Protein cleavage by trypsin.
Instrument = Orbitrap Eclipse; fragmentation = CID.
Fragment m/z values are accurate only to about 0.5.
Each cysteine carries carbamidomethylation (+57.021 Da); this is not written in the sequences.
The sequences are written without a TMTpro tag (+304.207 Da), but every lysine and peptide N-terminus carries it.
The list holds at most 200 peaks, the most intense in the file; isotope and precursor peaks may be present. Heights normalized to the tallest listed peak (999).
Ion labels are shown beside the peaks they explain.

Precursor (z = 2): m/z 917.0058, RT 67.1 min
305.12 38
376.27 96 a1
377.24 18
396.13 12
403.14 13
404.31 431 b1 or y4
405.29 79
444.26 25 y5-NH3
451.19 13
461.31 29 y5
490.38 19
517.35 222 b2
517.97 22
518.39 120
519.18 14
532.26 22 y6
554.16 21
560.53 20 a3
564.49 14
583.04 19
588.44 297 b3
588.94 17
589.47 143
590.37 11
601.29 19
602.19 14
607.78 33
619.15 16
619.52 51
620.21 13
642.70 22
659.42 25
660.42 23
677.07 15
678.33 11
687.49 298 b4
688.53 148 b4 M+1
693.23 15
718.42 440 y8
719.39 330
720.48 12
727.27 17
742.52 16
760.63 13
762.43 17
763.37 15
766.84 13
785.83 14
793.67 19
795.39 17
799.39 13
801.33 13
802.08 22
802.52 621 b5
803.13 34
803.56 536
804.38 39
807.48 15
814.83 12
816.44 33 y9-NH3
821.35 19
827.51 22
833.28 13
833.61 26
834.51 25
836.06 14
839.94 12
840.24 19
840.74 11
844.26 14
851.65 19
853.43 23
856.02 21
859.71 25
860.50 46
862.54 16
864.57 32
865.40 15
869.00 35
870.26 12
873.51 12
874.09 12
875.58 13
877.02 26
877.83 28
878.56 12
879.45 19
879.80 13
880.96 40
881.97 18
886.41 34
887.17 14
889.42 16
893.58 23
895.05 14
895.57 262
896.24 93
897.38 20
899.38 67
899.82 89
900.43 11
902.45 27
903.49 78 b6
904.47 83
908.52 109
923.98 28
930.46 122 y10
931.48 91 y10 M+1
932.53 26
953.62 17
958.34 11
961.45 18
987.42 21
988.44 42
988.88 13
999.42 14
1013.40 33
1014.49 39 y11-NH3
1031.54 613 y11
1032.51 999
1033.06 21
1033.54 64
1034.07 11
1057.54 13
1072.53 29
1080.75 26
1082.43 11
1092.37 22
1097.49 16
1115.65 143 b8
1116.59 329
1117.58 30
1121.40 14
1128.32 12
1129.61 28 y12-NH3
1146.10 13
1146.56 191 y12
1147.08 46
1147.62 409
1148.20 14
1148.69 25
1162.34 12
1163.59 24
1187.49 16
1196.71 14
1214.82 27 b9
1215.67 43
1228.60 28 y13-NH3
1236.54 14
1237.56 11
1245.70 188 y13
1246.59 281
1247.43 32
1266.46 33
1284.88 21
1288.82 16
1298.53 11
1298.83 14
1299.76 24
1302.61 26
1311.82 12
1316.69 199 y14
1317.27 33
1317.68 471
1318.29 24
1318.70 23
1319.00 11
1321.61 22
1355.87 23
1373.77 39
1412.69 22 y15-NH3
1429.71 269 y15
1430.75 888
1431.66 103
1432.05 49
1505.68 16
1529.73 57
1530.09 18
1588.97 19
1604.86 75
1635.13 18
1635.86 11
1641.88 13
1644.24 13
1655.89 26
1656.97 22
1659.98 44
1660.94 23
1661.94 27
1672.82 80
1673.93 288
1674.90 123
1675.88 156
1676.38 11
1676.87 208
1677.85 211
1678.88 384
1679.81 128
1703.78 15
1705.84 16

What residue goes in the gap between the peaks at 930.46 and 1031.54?
The residue matching the gap of 101.08 is threonine (T), residue mass 101.05.

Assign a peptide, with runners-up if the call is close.
VLAVDTPDVSAGGTAR
Confidence in the match: 0.99

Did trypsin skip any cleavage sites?
It has none.

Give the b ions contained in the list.
b2, b3, b4, b5, b6, b8 and b9.